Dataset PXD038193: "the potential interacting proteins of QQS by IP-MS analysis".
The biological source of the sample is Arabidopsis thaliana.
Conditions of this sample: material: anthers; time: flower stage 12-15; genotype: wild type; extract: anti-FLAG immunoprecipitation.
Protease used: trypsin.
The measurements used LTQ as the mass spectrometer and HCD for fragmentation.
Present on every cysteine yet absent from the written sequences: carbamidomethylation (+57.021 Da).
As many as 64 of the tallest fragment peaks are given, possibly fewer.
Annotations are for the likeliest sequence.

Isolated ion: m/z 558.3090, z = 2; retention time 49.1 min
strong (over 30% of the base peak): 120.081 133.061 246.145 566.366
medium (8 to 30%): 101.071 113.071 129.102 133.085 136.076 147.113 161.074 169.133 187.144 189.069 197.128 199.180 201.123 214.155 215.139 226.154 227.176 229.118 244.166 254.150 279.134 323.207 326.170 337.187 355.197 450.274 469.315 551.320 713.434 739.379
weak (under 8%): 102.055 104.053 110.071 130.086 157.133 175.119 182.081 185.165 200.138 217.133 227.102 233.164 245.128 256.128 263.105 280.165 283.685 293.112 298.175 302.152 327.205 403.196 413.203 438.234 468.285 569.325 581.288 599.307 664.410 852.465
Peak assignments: 133.061: y1 | 246.145: y2 | 189.069: b2 | 302.152: b3 | 403.196: b4 | 229.118: y2-NH3 | 739.379: b8-H2O | 852.465: b9-H2O | 161.074: a2 | 254.150: int. GPV | 256.128: int. TGP | 280.165: int. PVT-H2O | 298.175: int. PVT | 355.197: int. TGPV | 104.053: immonium M
Sequence: GMLTGPVTILN - 99%
Modified residues: none
Formula: C49H86N12O15S
Precursor error: -2.0 ppm
Matched intensity: 32%
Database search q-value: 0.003
Stretches of unproven order: G1-M2, G5-I9